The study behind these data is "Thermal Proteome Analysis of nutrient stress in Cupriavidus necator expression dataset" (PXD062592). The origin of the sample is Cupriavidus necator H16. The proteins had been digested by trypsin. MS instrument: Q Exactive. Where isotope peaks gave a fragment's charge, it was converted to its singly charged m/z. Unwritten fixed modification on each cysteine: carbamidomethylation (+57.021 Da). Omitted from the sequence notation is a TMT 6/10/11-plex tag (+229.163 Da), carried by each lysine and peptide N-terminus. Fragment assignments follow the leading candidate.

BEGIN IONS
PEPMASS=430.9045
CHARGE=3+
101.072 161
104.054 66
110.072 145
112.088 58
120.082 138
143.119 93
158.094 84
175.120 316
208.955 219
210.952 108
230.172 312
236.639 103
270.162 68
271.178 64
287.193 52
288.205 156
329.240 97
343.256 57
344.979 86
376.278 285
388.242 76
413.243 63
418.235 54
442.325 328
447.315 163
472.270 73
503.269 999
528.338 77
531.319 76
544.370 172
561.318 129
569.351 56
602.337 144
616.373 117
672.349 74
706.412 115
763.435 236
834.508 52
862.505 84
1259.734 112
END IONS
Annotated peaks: {"175.120": "y1", "288.205": "y2", "561.318": "y4", "287.193": "b1", "388.242": "b2", "503.269": "b3", "602.337": "b4", "158.094": "y1-NH3", "271.178": "y2-NH3", "472.270": "y3-H2O", "672.349": "y5-NH3", "101.072": "immonium Q", "112.088": "immonium R-NH3", "230.172": "tag ion"}
Top candidate: GTDVQAW[Oxidation]IR, probability 0.75 or another sequence or form, probability 0.25